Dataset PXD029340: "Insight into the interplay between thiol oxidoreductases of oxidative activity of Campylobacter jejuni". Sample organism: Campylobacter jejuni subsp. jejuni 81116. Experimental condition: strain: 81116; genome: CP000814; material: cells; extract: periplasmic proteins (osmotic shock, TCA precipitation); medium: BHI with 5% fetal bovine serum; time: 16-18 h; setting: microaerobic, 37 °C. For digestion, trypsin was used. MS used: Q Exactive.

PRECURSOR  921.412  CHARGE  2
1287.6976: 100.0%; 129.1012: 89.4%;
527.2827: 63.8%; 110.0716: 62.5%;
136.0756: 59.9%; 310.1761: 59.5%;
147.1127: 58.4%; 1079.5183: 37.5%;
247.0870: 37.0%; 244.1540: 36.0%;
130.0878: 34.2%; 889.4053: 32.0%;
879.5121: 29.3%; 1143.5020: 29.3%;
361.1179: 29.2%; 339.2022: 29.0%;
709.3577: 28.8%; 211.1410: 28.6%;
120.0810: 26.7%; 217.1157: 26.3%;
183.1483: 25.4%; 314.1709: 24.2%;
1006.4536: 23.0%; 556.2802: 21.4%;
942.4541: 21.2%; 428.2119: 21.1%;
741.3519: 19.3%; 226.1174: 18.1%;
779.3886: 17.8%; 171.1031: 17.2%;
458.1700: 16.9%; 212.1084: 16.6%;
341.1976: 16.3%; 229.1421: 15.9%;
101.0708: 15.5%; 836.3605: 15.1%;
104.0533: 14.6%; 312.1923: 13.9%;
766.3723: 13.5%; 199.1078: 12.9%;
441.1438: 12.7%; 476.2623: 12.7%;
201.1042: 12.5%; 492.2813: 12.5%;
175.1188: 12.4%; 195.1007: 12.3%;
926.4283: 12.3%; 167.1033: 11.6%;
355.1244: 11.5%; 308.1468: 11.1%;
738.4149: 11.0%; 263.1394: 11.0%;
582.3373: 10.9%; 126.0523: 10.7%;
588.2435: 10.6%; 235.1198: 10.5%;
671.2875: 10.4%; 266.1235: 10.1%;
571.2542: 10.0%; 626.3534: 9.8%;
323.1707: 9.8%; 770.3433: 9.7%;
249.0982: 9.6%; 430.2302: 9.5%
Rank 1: MDNPLQHYTADM(+15.99)VYK 0.99
Molecular formula: C80H120N20O26S2
Calculated monoisotopic mass: 1840.8124 Da
Explained intensity: 45%
Cleavages seen: 7 of 14
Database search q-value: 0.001
Measured neutral mass: 1840.809 Da
Ion assignments: y1 147.1127, y2 310.1761, y4 556.2802, y8 1006.4536, y12^2 741.3519, b3 361.1179, b4 458.1700, b5 571.2542, y1-H2O 129.1012, y1-NH3 130.0878, y4-CH4SO 492.2813, y7-CH4SO 779.3886, y8-CH4SO 942.4541, y9-CH4SO 1079.5183, y12-CH4SO^2 709.3577, b4-NH3 441.1438, internal PLQ 339.2022, internal PLQH 476.2623, immonium Q 101.0708, immonium M 104.0533, immonium H 110.0716, immonium Y 136.0756